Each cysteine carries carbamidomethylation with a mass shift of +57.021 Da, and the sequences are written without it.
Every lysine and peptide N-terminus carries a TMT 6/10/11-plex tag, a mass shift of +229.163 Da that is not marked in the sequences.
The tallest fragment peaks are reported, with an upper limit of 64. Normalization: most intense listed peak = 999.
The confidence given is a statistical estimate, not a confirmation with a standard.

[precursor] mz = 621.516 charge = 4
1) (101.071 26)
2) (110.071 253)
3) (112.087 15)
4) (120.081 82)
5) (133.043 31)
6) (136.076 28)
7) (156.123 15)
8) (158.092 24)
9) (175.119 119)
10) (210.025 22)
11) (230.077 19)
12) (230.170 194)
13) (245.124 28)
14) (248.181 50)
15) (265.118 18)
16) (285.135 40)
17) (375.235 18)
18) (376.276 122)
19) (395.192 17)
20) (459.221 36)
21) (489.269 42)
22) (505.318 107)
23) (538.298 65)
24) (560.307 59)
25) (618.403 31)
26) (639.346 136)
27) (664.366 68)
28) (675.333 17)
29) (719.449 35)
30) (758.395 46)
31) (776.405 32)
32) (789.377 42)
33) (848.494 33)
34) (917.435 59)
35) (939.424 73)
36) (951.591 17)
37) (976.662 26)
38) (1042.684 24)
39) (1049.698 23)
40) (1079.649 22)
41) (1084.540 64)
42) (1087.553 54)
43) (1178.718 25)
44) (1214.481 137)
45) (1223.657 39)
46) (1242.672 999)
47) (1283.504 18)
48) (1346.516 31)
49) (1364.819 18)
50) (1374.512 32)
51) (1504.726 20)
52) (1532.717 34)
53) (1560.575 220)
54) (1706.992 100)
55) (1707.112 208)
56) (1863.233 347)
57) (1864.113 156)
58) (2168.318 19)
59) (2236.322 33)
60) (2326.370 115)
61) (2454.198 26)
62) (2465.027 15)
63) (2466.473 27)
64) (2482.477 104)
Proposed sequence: RYDCDCDCADFHTYLSR
How sure: 99%
Not ruled out: -
Modifications: only the fixed ones; Formula: C100[13C]4H152N29[15N]O35S3; Explained intensity: 33%; Bonds covered: 10 of 16; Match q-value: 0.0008; Organism: Homo sapiens
Fragment assignments:
* 175.119 = y1
* 375.235 = y3
* 538.298 = y4
* 639.346 = y5
* 776.405 = y6
* 664.366 = b3
* 939.424 = b5
* 1214.481 = b7
* 1374.512 = b8
* 1560.575 = b10
* 158.092 = y1-NH3
* 245.124 = y2-NH3
* 758.395 = y6-H2O
* 1346.516 = a8
* 110.071 = H immonium
* 112.087 = R-NH3 immonium
* 120.081 = F immonium
* 133.043 = C(cam) immonium
* 136.076 = Y immonium
* 230.170 = whole tag

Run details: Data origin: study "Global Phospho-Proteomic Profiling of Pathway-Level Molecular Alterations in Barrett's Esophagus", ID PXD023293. The analysed material came from Homo sapiens. Experimental condition: material: esophageal biopsy; multiplexed: Barrett's esophagus, paired adjacent normal and non-Barrett's control biopsies. The digestion used trypsin. The instrument was Q Exactive HF-X. The software merged each recognised isotope cluster into one peak at charge 1.